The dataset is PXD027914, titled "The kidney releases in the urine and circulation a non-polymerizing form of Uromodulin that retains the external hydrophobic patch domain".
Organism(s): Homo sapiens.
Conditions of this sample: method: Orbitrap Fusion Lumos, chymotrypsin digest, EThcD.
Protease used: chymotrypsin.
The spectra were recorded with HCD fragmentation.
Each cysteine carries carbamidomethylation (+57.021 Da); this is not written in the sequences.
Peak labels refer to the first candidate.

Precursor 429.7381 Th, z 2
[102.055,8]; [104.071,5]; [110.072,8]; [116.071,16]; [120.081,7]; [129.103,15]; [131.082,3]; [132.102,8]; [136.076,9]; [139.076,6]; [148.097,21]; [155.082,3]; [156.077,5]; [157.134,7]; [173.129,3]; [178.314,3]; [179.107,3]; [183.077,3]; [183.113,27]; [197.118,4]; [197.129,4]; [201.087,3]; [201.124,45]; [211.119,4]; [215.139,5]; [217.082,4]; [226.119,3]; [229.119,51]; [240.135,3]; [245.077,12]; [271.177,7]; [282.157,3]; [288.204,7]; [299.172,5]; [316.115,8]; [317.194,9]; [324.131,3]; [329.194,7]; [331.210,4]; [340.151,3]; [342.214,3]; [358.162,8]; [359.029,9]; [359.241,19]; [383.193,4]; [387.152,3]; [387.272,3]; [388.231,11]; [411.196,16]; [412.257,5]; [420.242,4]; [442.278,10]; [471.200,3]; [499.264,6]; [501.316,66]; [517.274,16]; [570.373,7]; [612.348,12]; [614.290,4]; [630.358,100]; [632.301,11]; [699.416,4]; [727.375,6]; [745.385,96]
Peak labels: 630.36 is y(6), 745.39 is y(7), 501.32 is y(5), 229.12 is b(2), 201.12 is a(2), 359.24 is y(3), 245.08 is internal DE, 612.35 is y(6)-H2O, 316.12 is internal DEA, 102.06 is immonium E, 358.16 is b(3), 132.10 is y(1), 288.20 is y(2), 271.18 is y(2)-NH3, 727.38 is b(7), 217.08 is internal DE-CO, 340.15 is b(3)-H2O, 342.21 is y(3)-NH3, 183.08 is internal EA-H2O, 201.09 is internal EA, 387.15 is internal DEAA
ID: LDEAAARL (99%)
Elemental formula: C36H63N11O13
Matched intensity: 61%
Bond coverage: 6 of 7
Source protein: 6-phosphogluconolactonase (PGLS, O95336)
Position in protein: 240-247
Organism: Homo sapiens
Precursor neutral mass: 857.462 Da